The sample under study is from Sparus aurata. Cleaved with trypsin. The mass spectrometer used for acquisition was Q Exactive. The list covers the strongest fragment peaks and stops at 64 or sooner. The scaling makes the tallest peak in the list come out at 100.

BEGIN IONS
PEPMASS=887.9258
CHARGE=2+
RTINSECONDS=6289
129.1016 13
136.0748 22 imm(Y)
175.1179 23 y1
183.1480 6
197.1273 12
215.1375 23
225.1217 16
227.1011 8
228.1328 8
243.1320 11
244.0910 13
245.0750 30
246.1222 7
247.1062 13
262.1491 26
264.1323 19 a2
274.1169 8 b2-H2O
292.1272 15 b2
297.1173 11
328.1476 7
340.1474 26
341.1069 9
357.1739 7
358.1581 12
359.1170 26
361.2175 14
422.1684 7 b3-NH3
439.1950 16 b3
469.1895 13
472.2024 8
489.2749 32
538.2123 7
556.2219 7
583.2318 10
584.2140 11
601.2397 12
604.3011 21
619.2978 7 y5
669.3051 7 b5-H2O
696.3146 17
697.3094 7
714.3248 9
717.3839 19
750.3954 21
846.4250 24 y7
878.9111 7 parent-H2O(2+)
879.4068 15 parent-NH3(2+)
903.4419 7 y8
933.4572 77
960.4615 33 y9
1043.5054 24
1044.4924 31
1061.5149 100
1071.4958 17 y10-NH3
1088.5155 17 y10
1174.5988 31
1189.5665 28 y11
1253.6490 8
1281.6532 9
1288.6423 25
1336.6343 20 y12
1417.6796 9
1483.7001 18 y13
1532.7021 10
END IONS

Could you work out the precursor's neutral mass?
1773.837 Da, the result of (m/z minus 1.00728) times 2.

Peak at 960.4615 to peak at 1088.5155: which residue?
The difference is 128.0540, which corresponds to glutamine (Q), residue mass 128.0586.

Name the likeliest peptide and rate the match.
- QYFFTQGGNLMQQGR: 90%

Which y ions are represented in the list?
y1, y5, y7, y8, y9, y10, y11, y12 and y13.